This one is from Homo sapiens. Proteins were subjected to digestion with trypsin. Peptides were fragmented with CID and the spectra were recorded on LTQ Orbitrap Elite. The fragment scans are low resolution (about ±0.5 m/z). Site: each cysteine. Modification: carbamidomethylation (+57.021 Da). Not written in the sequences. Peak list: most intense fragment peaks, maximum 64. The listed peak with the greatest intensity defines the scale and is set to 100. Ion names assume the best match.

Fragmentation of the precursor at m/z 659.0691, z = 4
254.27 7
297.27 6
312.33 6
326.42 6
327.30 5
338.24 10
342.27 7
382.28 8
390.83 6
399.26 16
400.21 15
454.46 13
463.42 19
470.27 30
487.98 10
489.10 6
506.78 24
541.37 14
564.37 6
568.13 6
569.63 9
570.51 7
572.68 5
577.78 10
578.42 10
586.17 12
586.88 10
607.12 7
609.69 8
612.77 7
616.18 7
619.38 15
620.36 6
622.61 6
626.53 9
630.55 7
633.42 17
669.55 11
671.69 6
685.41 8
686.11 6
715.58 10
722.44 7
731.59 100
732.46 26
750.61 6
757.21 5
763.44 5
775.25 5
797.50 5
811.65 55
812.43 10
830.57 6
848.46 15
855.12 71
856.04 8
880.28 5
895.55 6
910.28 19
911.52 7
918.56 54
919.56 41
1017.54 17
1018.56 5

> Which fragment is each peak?
715.58	y6
731.59	y13^2
811.65	y14^2
855.12	y15^2
918.56	y16^2
254.27	b2
454.46	b4
541.37	b5
669.55	b6
797.50	b7
463.42	b8^2
586.88	b10^2
686.11	b12^2
910.28	y16-H2O^2
338.24	b3-NH3
626.53	b11-H2O^2

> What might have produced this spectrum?
RPTVSQQQSCPTCSTSLLNGHFK
Certainty: 99%
Other candidates: nothing close

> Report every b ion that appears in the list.
b2, b4, b5, b6, b7, b8, b10 and b12.

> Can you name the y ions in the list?
y6, y13, y14, y15 and y16.